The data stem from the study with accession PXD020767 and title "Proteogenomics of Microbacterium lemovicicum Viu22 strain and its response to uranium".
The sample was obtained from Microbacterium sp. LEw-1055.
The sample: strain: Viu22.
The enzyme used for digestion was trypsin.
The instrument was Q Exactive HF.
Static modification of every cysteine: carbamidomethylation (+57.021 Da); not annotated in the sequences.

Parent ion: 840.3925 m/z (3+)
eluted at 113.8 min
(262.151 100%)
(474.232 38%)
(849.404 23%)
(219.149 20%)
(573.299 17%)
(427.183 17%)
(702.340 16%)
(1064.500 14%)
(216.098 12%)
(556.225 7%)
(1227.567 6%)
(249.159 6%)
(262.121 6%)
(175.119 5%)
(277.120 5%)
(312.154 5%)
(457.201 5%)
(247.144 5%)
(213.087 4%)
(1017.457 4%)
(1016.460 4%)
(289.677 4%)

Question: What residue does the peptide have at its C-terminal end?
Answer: Arginine, written R.

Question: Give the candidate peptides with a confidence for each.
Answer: FVDPVDDEVYLYSQFEVPDSR
Conf.: 0.99
Not ruled out: none

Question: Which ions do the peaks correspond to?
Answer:
175.119	y1
213.087	internal DP
216.098	internal SQ
219.149	a2
247.144	b2
262.151	y2
277.120	internal FE
312.154	internal VDP
427.183	internal DPVD
457.201	y4-NH3
474.232	y4
556.225	internal PVDDE
573.299	y5
702.340	y6
849.404	y7
1016.460	b9
1017.457	b9 isotope
1064.500	y9
1227.567	y10

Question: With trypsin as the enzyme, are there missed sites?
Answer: No, none.

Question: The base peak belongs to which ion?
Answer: The ion at m/z 262.151 is y2, corresponding to the last 2 residues (SR), charge 1+.

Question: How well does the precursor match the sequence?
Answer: Taking 840.3919 as the calculated m/z, the error equals +0.7 ppm.

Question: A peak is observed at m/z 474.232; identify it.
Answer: mz=474.232; ion=y4; description=the last 4 residues (PDSR), charge 1+